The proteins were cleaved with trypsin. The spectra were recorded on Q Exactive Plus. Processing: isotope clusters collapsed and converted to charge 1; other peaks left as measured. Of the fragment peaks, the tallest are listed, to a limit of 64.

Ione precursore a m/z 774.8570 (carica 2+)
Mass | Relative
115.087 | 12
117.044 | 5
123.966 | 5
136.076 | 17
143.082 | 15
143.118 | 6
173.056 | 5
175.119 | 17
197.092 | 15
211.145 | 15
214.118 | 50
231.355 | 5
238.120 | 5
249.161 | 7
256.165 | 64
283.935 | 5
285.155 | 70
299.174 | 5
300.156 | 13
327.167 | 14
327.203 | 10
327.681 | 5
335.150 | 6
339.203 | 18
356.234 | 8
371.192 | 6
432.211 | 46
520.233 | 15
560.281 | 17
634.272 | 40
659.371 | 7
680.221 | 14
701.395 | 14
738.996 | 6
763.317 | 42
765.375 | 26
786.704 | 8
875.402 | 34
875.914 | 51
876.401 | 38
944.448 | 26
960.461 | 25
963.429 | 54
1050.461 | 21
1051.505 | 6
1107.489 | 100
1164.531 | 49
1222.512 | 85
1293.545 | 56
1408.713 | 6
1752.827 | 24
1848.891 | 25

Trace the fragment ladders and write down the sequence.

Precursor: m/z 774.8570; charge: 2+; neutral mass: 1547.699 Da.

From the C-terminus, the y series, with water plus one proton (19.018) as its origin:
y1 175.119: +156.101 = R
y2 335.150: +160.031 = C(+57.02)
y4 520.233: +185.083 = a gap that fits A + N, or G + Q (order open)
y5 634.272: +114.039 = N
y6 763.317: +129.045 = E
y7 876.401: +113.084 = L/I
y8 963.429: +87.028 = S
y9 1050.461: +87.032 = S
y10 1107.489: +57.028 = G
y11 1222.512: +115.023 = D
y12 1293.545: +71.033 = A
From the last y ion to the whole peptide (MH+): 255.16 = a gap that fits R + V (order open)

b ions, from the N-terminus, starting at a proton (1.007):
b2 143.082: +142.075 = possibly A + A
b3 256.165: +113.083 = L/I
b4 327.203: +71.038 = A

That gives (142.075 Da)LADGSSLEN(185.083 Da)C[+57.0215]R; these steps do not settle the rest. Read L as L or I.

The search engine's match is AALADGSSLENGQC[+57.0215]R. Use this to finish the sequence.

AA accounts for the 142.075 gap (calc. 142.074).
GQ accounts for the 185.083 gap (calc. 185.080).
Calculated mass 1547.700 Da; observed 1547.699 Da.

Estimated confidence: 0.99
Peak assignments: [(115.087, "a2"), (143.082, "b2"), (173.056, "internal DG"), (175.119, "y1"), (256.165, "b3"), (300.156, "internal LAD"), (327.203, "b4"), (335.150, "y2"), (371.192, "internal ALAD"), (520.233, "y4"), (634.272, "y5"), (763.317, "y6"), (876.401, "y7"), (963.429, "y8"), (1050.461, "y9"), (1107.489, "y10"), (1222.512, "y11"), (1293.545, "y12")]